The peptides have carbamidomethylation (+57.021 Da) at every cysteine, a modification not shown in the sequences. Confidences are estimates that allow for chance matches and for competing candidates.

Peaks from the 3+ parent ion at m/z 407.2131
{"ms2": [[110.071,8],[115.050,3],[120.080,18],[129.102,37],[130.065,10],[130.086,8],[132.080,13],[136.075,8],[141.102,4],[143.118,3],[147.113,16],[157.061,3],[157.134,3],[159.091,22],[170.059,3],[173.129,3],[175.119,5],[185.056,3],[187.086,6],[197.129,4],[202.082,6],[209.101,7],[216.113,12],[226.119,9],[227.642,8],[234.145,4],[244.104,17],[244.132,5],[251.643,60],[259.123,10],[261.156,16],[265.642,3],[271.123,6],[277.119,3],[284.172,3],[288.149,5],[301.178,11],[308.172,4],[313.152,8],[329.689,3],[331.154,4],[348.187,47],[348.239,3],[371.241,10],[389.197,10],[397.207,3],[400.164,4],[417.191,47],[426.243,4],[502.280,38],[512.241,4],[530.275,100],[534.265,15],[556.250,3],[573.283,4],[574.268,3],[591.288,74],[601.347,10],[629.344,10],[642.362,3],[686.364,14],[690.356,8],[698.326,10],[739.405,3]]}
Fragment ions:
ion	m/z
y1 +K	147.113
y2 +N	261.156
y3 +S	348.187
y4 +W	534.265
y5 +G	591.288
y6 +V	690.356
b2 +MR	288.149
b3 +E	417.191
b3^2	209.101
b4 +I	530.275
b4^2	265.642
b5 +V	629.344
b6 +G	686.364
y1-H2O	129.102
y1-NH3	130.086
y2-NH3	244.132
y4-NH3^2	259.123
y5-H2O	573.283
b2-NH3	271.123
b3-NH3	400.164
a3	389.197
a4	502.280
a5	601.347
SN internal	202.082
Imm-W	159.091
Top hit: MREIVGWSNK
Chance of being right: 99%
Bond coverage: 8 of 9
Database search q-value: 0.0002
Source protein: Glutamate decarboxylase 1 (Gad1, P48318)
Neutral mass: 1218.617 Da
Order taken from the database: M1-R2

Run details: Organisms in this study: Homo sapiens and Mus musculus. Sample conditions: strain: C57BL/6; material: cerebellum; genotype: wild type; extract: whole tissue lysate (8 M urea); method: Orbitrap Exploris 480. Digestion was done with trypsin. Peptides were fragmented with HCD.